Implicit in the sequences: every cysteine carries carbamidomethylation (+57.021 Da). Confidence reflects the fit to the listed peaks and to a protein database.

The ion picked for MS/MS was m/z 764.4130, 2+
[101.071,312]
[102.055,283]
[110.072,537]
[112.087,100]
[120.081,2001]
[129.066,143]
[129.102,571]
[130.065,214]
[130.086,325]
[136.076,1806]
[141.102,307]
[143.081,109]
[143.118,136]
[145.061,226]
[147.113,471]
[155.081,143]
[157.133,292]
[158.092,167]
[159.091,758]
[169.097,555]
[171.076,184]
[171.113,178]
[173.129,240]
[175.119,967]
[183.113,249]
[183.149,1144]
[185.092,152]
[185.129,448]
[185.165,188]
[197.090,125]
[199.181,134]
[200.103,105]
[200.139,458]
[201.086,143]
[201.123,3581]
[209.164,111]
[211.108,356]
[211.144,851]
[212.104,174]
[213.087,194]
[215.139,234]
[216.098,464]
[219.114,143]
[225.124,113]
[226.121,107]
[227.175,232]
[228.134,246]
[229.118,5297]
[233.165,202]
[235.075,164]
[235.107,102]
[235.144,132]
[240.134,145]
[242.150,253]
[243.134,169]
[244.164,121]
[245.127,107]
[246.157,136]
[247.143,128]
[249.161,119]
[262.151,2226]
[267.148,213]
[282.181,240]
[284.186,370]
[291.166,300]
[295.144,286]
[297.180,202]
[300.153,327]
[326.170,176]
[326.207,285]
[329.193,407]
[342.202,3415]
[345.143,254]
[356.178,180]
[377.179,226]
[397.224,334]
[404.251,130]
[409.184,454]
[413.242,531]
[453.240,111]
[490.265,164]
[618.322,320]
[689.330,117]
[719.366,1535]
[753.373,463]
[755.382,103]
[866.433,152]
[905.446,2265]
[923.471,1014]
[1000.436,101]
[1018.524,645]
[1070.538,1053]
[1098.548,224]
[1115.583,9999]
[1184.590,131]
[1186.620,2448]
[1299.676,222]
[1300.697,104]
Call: DIIAPLWTQLDSR
Confidence: weak
Alternative assignments: DLIAPLWTQLDSR [weak]
The sequence fits with Ile and with Leu.
Assigned peaks, assuming the first: 101.07 imm Q, 112.09 imm R-NH3, 141.10 internal AP-CO, 157.13 internal IA-CO, 158.09 y1-NH3, 159.09 imm W, 169.10 internal AP, 175.12 y1, 183.15 internal PL-CO, 185.13 internal IA, 199.18 internal II-CO, 201.12 a2, 211.11 b2-H2O, 211.14 internal PL, 227.18 internal II, 229.12 b2, 242.15 internal QL, 245.13 y2-NH3, 262.15 y2, 282.18 internal IAP, 342.20 b3, 377.18 y3, 397.22 internal PLW, 413.24 b4, 490.27 y4, 618.32 y5, 719.37 y6, 905.45 y7, 1018.52 y8, 1098.55 y9-NH3, 1115.58 y9, 1186.62 y10

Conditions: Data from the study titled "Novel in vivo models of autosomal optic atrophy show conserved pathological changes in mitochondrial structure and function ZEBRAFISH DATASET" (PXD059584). Species of origin: Danio rerio. The enzyme used for digestion was trypsin. Acquisition instrument: Q Exactive. Fragments with a clear isotope pattern were recalculated as singly charged ions.